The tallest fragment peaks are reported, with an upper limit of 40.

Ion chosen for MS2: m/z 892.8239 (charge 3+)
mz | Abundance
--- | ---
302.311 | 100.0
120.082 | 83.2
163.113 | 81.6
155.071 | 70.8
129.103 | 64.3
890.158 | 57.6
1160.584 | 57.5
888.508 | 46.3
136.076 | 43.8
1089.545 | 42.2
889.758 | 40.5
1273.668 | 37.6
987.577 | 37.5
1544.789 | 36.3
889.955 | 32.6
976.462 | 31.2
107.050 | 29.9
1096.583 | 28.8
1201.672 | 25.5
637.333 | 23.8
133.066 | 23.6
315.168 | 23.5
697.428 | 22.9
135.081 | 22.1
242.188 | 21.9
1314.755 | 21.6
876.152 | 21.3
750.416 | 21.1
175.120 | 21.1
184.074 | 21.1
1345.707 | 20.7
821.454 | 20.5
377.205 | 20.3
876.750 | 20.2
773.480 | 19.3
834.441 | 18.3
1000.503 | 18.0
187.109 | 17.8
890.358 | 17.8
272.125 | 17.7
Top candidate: SVGAYLPAVFEEVLDVVDAVILTEK
Confidence in the match: 90%
Mods: none
Formula: C124H198N26O39
Theoretical neutral mass: 2675.4310 Da
Precursor error: +7.1 ppm
Intensity explained: 29%
Bond coverage: 8 of 24
From protein: Major vault protein (MVP, Q3SYU9)
Observed mass: 2675.450 Da
Order not fixed by the main ion series: S1-V2, G3-A4, Y5-V13, D15-V16, A19-L22, T23-K25
Interpreted peaks: immonium F at 120.08; y1-H2O at 129.10; y8 at 888.51; immonium Y at 136.08; y9 at 987.58; y11 at 1201.67; b4 at 315.17; y12 at 1314.76; y3 at 377.21; y7 at 773.48; b2 at 187.11

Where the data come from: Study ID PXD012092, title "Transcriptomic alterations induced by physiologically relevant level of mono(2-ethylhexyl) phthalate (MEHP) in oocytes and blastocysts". Species sampled: Bos taurus. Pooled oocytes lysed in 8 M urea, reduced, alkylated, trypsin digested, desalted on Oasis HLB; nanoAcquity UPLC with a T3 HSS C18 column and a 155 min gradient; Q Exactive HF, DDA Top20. Sample conditions: material: in vitro matured oocytes (pool of 200). Digested with trypsin.